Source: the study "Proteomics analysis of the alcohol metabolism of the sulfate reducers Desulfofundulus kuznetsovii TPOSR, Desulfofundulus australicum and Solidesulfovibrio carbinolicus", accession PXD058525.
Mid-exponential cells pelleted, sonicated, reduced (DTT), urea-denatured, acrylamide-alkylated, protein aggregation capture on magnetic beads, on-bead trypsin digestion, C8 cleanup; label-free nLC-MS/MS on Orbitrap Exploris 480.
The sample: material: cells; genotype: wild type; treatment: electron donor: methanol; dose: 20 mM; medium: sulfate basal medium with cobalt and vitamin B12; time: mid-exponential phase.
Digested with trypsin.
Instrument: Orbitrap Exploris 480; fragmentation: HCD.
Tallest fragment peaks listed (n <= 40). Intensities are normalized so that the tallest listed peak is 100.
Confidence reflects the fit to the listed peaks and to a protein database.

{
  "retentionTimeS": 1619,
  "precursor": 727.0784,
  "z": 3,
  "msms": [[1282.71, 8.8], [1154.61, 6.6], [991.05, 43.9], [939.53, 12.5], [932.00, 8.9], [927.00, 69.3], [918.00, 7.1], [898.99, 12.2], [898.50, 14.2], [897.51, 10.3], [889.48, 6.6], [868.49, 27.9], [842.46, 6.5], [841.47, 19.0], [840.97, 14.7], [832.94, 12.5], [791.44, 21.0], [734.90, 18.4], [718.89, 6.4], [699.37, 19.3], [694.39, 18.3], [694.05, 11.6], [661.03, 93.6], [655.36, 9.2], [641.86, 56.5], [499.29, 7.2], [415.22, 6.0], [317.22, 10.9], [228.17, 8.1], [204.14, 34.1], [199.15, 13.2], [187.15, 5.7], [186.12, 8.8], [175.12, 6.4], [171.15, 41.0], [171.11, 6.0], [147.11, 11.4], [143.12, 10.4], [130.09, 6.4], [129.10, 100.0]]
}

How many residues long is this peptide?
Residues: 22.

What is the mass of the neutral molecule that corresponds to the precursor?
2178.213 Da, obtained as 3 × (m/z − 1.00728).

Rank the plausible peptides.
1. VVKGDVLADGPGIRDGELALGK [near certain]

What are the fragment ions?
y1-H2O	129.10
y20(3+)	661.03
y19(2+)	927.00
y13(2+)	641.86
y20(2+)	991.05
a2	171.15
y2	204.14
y16(2+)	791.44
y14(2+)	699.37
y17(2+) iso1	841.47
y15(2+)	734.90
y21(3+) iso1	694.39
y17(2+)	840.97
b2	199.15
y21(3+)	694.05
y1	147.11
y3	317.22
internal GI-CO	143.12
b9	897.51
b19(2+)	932.00
y13	1282.71
y2-H2O	186.12
internal VK	228.17
b5	499.29
y19-H2O(2+)	918.00
y18-H2O(2+)	889.48
y1-NH3	130.09
internal GI	171.11